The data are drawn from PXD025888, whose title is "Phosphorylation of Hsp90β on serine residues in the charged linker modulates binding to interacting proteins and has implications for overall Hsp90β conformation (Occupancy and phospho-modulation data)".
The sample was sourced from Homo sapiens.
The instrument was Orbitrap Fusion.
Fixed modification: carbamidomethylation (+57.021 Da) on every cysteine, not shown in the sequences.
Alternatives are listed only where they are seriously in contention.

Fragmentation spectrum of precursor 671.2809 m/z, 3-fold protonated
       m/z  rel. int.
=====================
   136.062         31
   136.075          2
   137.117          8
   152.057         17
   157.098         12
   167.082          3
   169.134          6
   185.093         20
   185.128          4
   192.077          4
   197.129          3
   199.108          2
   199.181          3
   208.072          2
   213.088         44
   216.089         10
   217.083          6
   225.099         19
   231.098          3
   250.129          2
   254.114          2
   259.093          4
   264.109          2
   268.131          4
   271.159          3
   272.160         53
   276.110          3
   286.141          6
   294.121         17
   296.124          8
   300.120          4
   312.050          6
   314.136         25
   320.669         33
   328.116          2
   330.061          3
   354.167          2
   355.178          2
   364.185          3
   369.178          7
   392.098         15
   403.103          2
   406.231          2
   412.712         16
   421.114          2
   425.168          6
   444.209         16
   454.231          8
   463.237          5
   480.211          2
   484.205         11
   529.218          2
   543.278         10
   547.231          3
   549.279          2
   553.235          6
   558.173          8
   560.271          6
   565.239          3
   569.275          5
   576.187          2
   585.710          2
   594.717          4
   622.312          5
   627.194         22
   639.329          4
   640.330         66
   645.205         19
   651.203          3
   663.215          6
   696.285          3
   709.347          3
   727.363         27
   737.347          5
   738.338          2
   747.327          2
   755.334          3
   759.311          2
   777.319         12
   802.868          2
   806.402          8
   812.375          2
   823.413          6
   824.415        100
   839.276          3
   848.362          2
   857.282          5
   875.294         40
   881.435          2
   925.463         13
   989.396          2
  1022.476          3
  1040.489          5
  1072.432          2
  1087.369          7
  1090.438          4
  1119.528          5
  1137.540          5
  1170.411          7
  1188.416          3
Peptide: SHS[Phospho]PSSPDPDTPSPVGDSR[Label:13C(6)15N(4)], probability 99%
Elemental formula: C72[13C]6H121N20[15N]4O36P
Calculated mass: 2010.8196 Da
Mass error: +0.6 ppm
Protein: Stromal interaction molecule 1 (STIM1, Q13586)
Protein's organism: Homo sapiens
Observed mass: 2010.821 Da
Order not shown by the fragments: S1-H2, P4-S5, P7-D8, G16-D17
Peak identities:
157.098,internal-VG
169.134,internal-PV-CO
185.093,y3-H2O++
185.128,y1
197.129,internal-PV
199.108,internal-TP
213.088,internal-PD
217.083,internal-DT
225.099,b2
268.131,internal-TPS-H2O
272.160,y2
286.141,internal-TPS
294.121,b3-H3PO4
296.124,internal-PDT-H2O
300.120,internal-SPD
314.136,internal-PDT
320.669,y6++
328.116,internal-DPD
355.178,y7-H2O++
364.185,y7++
369.178,y3-H2O
392.098,b3
412.712,y8++
425.168,internal-PDPD
444.209,y4
454.231,y9-H2O++
463.237,y9++
484.205,internal-PSSPD
543.278,y5
558.173,b5-H2O
560.271,y11-H2O++
565.239,b6-H3PO4
569.275,y11++
576.187,b5
585.710,b11-H2O++
594.717,b11++
640.330,y6
645.205,b6-H2O
663.215,b6
709.347,y7-H2O
727.363,y7
777.319,b8-H3PO4
806.402,y8-H2O
824.415,y8
857.282,b8-H2O
875.294,b8
925.463,y9
989.396,b10-H3PO4
1022.476,y10-H2O
1040.489,y10
1087.369,b10
1090.438,b11-H3PO4
1119.528,y11-H2O
1137.540,y11
1170.411,b11-H2O
1188.416,b11